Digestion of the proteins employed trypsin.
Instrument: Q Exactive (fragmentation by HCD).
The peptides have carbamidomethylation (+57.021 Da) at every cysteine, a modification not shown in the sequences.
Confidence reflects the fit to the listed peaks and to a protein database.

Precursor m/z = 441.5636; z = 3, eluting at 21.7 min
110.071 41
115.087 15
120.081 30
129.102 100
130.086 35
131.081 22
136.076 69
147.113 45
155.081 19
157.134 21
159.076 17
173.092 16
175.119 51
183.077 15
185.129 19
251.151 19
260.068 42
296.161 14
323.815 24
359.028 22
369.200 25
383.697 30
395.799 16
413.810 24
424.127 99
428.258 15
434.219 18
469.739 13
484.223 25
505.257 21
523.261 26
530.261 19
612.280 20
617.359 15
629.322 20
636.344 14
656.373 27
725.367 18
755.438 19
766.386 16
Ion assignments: 147.11 = y1 +K, 530.26 = y4 +GYY, 629.32 = y5 +V, 766.39 = y6 +H, 383.70 = y6^2+, 434.22 = y7^2+ +T, 469.74 = y8^2+ +A, 505.26 = y9^2+ +A, 129.10 = y1-H2O, 130.09 = y1-NH3, 183.08 = b2-H2O, 296.16 = b3-H2O, 173.09 = a2, 110.07 = immonium H, 136.08 = immonium Y
Interpretation: EALAATHVGYYK (prob. 99%)
PTMs: none
Calculated mass: 1321.6667 Da
Error: +1.8 ppm
Bond coverage: 7 of 11
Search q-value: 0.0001
Observed mass: 1321.669 Da